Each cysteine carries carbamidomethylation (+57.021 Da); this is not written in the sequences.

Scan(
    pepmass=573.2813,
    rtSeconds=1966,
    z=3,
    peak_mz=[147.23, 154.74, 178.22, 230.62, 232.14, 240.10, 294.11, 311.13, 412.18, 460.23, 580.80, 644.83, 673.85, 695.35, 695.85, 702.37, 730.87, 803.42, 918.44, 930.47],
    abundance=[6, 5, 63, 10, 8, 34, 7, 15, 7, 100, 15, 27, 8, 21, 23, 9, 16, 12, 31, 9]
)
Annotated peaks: y2+ +GR 232.14, y4+ +PM 460.23, y4++ 230.62, y5+ +K[GG] 702.37, y6+ +T 803.42, y7+ +D 918.44, y8++ +K[GG] 580.80, y10++ +GA 644.83, y11++ +T 695.35, y12++ +A 730.87, b2-H2O+ 240.10, b3-H2O+ 311.13, b4-H2O+ 412.18
Candidate peptides:
1. EQATGAK[GG]DTK[GG]PMGR - possible
Precursor neutral mass: 1716.822 Da

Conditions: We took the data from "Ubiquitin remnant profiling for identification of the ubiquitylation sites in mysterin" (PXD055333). Sample: Homo sapiens. Digestion protease: trypsin. Instrument and fragmentation method: Orbitrap Fusion Lumos, HCD.